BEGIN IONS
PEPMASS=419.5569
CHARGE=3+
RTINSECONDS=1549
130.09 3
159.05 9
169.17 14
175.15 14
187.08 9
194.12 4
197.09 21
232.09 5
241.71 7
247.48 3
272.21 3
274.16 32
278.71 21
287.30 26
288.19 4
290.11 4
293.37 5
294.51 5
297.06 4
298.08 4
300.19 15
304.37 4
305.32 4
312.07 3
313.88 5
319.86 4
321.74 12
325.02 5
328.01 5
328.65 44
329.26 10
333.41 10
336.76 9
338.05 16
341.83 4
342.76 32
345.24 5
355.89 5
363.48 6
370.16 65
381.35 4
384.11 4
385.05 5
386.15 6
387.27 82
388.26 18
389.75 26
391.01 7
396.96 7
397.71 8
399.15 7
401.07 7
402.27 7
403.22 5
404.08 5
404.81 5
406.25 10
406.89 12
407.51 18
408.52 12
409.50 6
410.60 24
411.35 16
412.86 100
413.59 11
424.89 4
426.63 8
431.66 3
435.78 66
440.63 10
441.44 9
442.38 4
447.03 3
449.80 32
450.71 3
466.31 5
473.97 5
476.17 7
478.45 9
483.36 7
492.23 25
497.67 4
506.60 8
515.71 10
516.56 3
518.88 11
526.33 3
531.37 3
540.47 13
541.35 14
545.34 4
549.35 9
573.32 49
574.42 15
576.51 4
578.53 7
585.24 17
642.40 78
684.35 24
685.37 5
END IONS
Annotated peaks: y1 +R = 175.15, y2 +V = 274.16, y3 +L = 387.27, y4 +W = 573.32, y4^2 = 287.30, y5^2 +V = 336.76, b5 = 585.24, b6 +V = 684.35, b6^2 = 342.76, b7^2 +W = 435.78, b8^2 +L = 492.23, parent-H2O^3 = 413.59, Imm-W = 159.05, y3 isotope = 388.26, y4 isotope = 574.42, b6 isotope = 685.37
Peptide: TSHVC(cam)VWLVR
Conf.: confident, 99%
Lower-ranked matches: none
PTMs: carbamidomethylation on C5
Error: -0.5 ppm
Explained intensity: 32%
Bond coverage: 5 of 9
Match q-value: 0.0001
Protein's organism: Trypanosoma brucei
Neutral mass: 1255.649 Da

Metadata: Sample source (organism): Trypanosoma brucei brucei TREU927. Sample details: strain: TREU927; material: affinity-purified mitoribosomal small subunit assembly intermediate. Digest: trypsin. The mass spectrometer was LTQ Orbitrap Elite. Fragment m/z values are accurate only to about 0.5.